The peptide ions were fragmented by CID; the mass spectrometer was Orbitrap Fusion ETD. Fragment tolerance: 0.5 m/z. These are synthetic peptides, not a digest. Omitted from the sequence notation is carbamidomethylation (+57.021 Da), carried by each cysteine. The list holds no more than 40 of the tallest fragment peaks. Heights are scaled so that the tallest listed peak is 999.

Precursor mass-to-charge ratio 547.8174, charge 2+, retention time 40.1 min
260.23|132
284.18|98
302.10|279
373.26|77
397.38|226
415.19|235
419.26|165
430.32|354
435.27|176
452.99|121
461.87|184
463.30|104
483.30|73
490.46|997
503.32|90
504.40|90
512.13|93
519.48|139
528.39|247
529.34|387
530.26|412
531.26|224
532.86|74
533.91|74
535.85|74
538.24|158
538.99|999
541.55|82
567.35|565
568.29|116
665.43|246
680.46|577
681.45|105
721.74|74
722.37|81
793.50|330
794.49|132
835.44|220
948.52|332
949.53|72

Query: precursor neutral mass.
With 1.00728 as the proton mass, (m/z − 1.00728) × 2 = 1093.620 Da.

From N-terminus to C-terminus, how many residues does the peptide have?
Peptide length = 10 residues.

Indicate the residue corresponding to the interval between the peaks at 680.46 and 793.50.
The spacing comes out at 113.04. That corresponds to leucine or isoleucine (L/I), residue mass 113.08.

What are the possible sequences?
1. DGELLHGILK (99%)

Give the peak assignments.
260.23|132 y2
284.18|98 b3-18 or y5^2
302.10|279 b3
373.26|77 y3
397.38|226 y7^2
415.19|235 b4
419.26|165 ?
430.32|354 y4
435.27|176 ?
452.99|121 y8-18^2
461.87|184 y8^2
463.30|104 ?
483.30|73 ?
490.46|997 y9^2
503.32|90 ?
504.40|90 ?
512.13|93 ?
519.48|139 ?
528.39|247 b5
529.34|387 ?
530.26|412 ?
531.26|224 ?
532.86|74 ?
533.91|74 ?
535.85|74 ?
538.24|158 ?
538.99|999 precursor-18^2
541.55|82 ?
567.35|565 y5
568.29|116 y5 13C
665.43|246 b6
680.46|577 y6
681.45|105 y6 13C
721.74|74 ?
722.37|81 b7
793.50|330 y7
794.49|132 y7 13C
835.44|220 b8
948.52|332 b9
949.53|72 b9 13C

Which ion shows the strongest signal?
m/z 538.99: precursor-18^2, the whole peptide after loss of water.

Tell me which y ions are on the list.
y2, y3, y4, y5, y6, y7, y8 and y9.